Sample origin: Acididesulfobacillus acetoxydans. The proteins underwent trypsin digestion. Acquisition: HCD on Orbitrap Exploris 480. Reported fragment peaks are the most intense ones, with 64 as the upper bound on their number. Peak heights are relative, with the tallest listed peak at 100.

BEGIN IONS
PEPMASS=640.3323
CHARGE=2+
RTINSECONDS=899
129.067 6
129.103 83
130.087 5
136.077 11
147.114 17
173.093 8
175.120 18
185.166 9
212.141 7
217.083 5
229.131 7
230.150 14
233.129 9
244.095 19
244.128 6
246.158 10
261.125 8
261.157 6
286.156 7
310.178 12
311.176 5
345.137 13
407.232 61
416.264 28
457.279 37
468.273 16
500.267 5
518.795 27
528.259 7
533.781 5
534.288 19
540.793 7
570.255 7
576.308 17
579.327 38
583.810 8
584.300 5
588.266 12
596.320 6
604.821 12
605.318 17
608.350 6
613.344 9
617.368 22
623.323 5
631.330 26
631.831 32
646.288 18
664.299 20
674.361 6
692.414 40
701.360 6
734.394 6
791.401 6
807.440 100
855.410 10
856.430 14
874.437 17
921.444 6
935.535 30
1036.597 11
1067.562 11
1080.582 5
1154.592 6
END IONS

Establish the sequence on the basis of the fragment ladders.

A precursor at m/z 640.3323 with charge 2+ means a neutral mass of 1278.650 Da.

y ions in order from the C-terminus, measured from water plus a proton (19.018):
y1 175.120: +156.102 = R
y2 246.158: +71.038 = A
y4 416.264: +170.106 = perhaps A + V, or G + L/I (order unknown)
y5 579.327: +163.063 = Y
y6 692.414: +113.087 = L/I
y7 807.440: +115.026 = D
y8 935.535: +128.095 = K
y9 1036.597: +101.062 = T
Intact peptide (MH+) less the final y ion: 243.06 = residues not identified by this step

b ladder, read from the N-terminal end, beginning with a proton (1.007):
b? 129.067: +128.060 = perhaps Q, or A + G (order unknown)
b? 244.095: +115.028 = D
b? 345.137: +101.042 = T
b? 588.266: +243.129 = perhaps D + K, or R + S (order unknown)
b? 701.360: +113.094 = L/I
b? 921.444: +220.084 = perhaps G + Y (order unknown)
(MH+ - H2O) less the final b ion: 340.20 = residues not identified by this step

Across the two ladders, b 921.444 to the complement of y 416.264: 57.04 = G
Across the two ladders, b 921.444 to the complement of y 246.158: 113.06 = L/I

These steps get as far as [128.060 Da]DTKDLYGLAR, leaving the gaps open. Mass does not tell L from I, so L stands for either.

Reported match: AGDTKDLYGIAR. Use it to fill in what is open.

AG accounts for the 128.060 gap (calc. 128.059).
The peptide's calculated mass is 1278.657 Da.

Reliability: 90%
Peak labels: b2 129.067, Imm-Y 136.077, y1 175.120, internal TK-18 212.141, internal DT 217.083, y2-17 229.131, internal TK 230.150, b3 244.095, y2 246.158, b4 345.137, y4 416.264, y8^2 468.273, y9^2 518.795, b6-18 570.255, y10^2 576.308, y5 579.327, b6 588.266, y11^2 604.821, prec-18^2 631.330, prec-17^2 631.831, y6 692.414, b7 701.360, y7 807.440, b9 921.444, y8 935.535, y9 1036.597